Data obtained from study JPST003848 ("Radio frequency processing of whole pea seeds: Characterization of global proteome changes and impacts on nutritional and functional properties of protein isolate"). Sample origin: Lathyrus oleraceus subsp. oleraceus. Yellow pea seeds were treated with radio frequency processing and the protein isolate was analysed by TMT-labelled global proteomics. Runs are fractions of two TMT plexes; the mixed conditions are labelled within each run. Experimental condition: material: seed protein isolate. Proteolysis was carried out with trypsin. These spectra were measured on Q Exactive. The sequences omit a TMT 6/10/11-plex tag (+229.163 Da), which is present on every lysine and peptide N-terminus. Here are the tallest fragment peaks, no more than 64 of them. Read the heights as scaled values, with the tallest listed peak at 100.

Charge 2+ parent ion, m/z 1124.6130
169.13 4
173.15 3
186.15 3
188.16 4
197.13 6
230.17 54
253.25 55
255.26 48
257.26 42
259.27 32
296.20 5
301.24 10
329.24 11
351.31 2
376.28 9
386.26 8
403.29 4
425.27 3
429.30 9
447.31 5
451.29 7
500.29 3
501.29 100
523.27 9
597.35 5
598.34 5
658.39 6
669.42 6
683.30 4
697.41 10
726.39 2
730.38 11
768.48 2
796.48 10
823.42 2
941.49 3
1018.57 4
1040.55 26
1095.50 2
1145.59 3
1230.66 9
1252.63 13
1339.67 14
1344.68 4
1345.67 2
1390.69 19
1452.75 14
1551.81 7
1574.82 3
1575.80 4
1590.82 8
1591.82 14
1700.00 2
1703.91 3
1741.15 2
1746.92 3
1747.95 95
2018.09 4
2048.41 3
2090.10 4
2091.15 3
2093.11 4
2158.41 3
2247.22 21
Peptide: VGDPVVISPDVTNEQAK with a sodium ion in place of a proton (+21.982 Da); the site is not settled, probability 90%
Protein match: thioredoxin-dependent peroxiredoxin (KIW84_072235, A0A9D4ZWX1)
Location: 188-204
Organism: Pisum sativum
Neutral mass: 2247.211 Da
Labelled peaks: 376.28 (y1), 447.31 (y2), 726.39 (y4), 941.49 (y6), 1040.55 (y7), 1252.63 (y9), 1339.67 (y10), 1452.75 (y11), 1551.81 (y12), 1747.95 (y14), 329.24 (b1), 386.26 (b2), 501.29 (b3), 598.34 (b4), 697.41 (b5), 796.48 (b6), 429.30 (y2-H2O), 823.42 (y5-NH3), 301.24 (a1), 669.42 (a5), 768.48 (a6), 169.13 (int(PV-CO)), 197.13 (int(PV)), 296.20 (int(PVV)), 230.17 (intact tag)